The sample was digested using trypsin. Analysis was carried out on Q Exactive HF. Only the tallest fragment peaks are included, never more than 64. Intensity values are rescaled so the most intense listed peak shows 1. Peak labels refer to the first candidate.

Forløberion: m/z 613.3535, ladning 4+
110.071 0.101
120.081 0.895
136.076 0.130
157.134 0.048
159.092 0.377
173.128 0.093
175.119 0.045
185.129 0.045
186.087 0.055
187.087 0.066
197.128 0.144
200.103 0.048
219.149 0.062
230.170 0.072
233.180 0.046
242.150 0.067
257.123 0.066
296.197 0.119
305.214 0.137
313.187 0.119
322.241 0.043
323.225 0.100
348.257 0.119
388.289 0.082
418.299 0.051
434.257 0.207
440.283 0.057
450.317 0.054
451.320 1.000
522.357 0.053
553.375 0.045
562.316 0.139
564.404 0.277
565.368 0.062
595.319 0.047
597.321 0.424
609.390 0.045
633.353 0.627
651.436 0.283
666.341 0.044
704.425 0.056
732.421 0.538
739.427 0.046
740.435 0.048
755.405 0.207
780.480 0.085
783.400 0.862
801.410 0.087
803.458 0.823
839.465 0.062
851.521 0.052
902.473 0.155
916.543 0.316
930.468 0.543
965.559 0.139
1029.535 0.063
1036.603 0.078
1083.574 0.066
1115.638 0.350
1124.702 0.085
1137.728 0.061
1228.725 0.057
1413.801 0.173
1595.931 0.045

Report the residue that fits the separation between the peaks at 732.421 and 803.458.
The separation is 71.037, consistent with alanine (A) at residue mass 71.037.

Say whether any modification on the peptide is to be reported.
Yes, this peptide has a TMTpro tag on the N-terminus and a TMTpro tag on K18.

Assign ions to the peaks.
451.320 -> y1, 564.404 -> y2, 651.436 -> y3, 780.480 -> y4, 851.521 -> y5, 965.559 -> y7, 1036.603 -> y8, 434.257 -> b1, 562.316 -> b2, 633.353 -> b3, 732.421 -> b4, 803.458 -> b5, 916.543 -> b6, 1115.638 -> b8, 1228.725 -> b9, 704.425 -> a4, 157.134 -> internal AI-28, 185.129 -> internal AI, 186.087 -> internal AGG, 200.103 -> internal QA, 242.150 -> internal IQ, 257.123 -> internal AGGA, 313.187 -> internal AIQ, 159.092 -> imm(W), 305.214 -> intact tag

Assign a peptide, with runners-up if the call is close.
#1 [TMTpro]-EQAVAIQALWAGGAESLK[TMTpro] (confidence 99%)